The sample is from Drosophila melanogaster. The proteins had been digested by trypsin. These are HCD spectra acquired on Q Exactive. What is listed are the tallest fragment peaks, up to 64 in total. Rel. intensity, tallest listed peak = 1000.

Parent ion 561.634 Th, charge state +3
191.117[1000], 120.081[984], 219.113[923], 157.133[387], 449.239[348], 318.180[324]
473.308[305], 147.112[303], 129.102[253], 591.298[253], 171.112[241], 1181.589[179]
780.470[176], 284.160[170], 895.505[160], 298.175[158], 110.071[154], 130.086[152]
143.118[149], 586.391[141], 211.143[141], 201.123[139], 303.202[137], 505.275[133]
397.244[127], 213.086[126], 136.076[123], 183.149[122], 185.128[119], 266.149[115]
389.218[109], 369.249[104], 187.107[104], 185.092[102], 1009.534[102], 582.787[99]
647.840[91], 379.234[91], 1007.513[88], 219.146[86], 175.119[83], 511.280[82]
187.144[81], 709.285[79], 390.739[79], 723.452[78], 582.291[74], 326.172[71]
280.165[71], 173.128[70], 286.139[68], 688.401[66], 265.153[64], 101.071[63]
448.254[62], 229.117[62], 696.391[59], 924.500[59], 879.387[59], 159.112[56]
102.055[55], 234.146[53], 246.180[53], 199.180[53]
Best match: AFVAIGDNN(+0.98)GHIGLGVK - secure, 99%
Formula: C75H119N21O23 | Intensity explained: 69% | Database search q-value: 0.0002 | Protein: Small ribosomal subunit protein uS5 (RpS2, P31009) | Residues: 109-125 | Species: Drosophila melanogaster | Order not shown by the fragments: A1-F2, G6-D7, G13-L14
Peak labels:
191.117[1000] <a2>, 120.081[984] <immonium F>, 219.113[923] <b2>, 157.133[387] <internal AI-CO>, 449.239[348] <unassigned>, 318.180[324] <b3>
473.308[305] <y5>, 147.112[303] <y1>, 129.102[253] <y1-H2O>, 591.298[253] <y12(2+)>, 171.112[241] <internal VA>, 1181.589[179] <y12>
780.470[176] <y8>, 284.160[170] <unassigned>, 895.505[160] <y9>, 298.175[158] <unassigned>, 110.071[154] <immonium H>, 130.086[152] <y1-NH3>
143.118[149] <internal VA-CO>, 586.391[141] <y6>, 211.143[141] <unassigned>, 201.123[139] <unassigned>, 303.202[137] <y3>, 505.275[133] <y10(2+)>
397.244[127] <unassigned>, 213.086[126] <unassigned>, 136.076[123] <unassigned>, 183.149[122] <unassigned>, 185.128[119] <internal AI>, 266.149[115] <unassigned>
389.218[109] <b4>, 369.249[104] <unassigned>, 187.107[104] <unassigned>, 185.092[102] <unassigned>, 1009.534[102] <y10>, 582.787[99] <y12-NH3(2+)>
647.840[91] <y13(2+)>, 379.234[91] <unassigned>, 1007.513[88] <unassigned>, 219.146[86] <unassigned>, 175.119[83] <unassigned>, 511.280[82] <unassigned>
187.144[81] <unassigned>, 709.285[79] <unassigned>, 390.739[79] <y8(2+)>, 723.452[78] <y7>, 582.291[74] <y12-H2O(2+)>, 326.172[71] <unassigned>
280.165[71] <unassigned>, 173.128[70] <unassigned>, 286.139[68] <internal IGD>, 688.401[66] <unassigned>, 265.153[64] <unassigned>, 101.071[63] <unassigned>
448.254[62] <y9(2+)>, 229.117[62] <unassigned>, 696.391[59] <unassigned>, 924.500[59] <unassigned>, 879.387[59] <unassigned>, 159.112[56] <unassigned>
102.055[55] <unassigned>, 234.146[53] <unassigned>, 246.180[53] <y2>, 199.180[53] <unassigned>